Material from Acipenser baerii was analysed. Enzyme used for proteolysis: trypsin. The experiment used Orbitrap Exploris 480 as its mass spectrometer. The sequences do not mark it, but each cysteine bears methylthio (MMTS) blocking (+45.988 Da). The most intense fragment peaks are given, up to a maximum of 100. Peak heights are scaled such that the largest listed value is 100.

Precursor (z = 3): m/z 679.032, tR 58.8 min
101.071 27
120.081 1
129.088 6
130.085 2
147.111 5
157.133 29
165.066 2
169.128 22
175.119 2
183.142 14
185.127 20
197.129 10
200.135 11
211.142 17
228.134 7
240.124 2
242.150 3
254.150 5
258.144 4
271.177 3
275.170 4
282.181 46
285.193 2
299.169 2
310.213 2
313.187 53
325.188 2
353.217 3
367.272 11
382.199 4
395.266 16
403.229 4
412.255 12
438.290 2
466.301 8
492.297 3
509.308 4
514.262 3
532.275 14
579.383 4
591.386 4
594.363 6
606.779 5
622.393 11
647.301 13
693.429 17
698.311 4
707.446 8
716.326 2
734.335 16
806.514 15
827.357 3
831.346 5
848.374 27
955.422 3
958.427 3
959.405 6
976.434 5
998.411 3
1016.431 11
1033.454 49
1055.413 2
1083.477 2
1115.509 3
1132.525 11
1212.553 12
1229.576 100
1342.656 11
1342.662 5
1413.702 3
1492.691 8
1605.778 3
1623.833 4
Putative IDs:
1. AIQVPLALPVGQNSN[Deamidated]EQQK | high
Modifications: deamidation on N15 | Theoretical neutral mass: 2034.0746 Da | Bonds covered: 17 of 18 | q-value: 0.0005 | Protein: Vitellogenin (EOD39_12989, A0A662YPP2) | Measured neutral mass: 2034.074 Da | Order not shown by the fragments: A1-I2
Fragment annotation:
y1 147.111
y2 275.170
y3 403.229
y4 532.275
y5 647.301
y6 734.335
y7 848.374
y8 976.434
y9 1033.454
y10 1132.525
y11 1229.576
y12 1342.662
y13 1413.702
y15 1623.833
b2 185.127
b3 313.187
b4 412.255
b5 509.308
b6 622.393
b7 693.429
b8 806.514
y1-NH3 130.085
y2-NH3 258.144
y4-H2O 514.262
y6-H2O 716.326
y7-NH3 831.346
y8-H2O 958.427
y8-NH3 959.405
y9-NH3 1016.431
y11-NH3 1212.553
y11-NH3^2 606.779
a2 157.133
a3 285.193
internal-VP 197.129
internal-PL 211.142
internal-QV 228.134
internal-IQ 242.150
internal-PVG 254.150
internal-PLA 282.181
internal-VPL 310.213
internal-QVP 325.188
internal-PLAL 395.266
internal-PLALPV 591.386
imm(Q) 101.071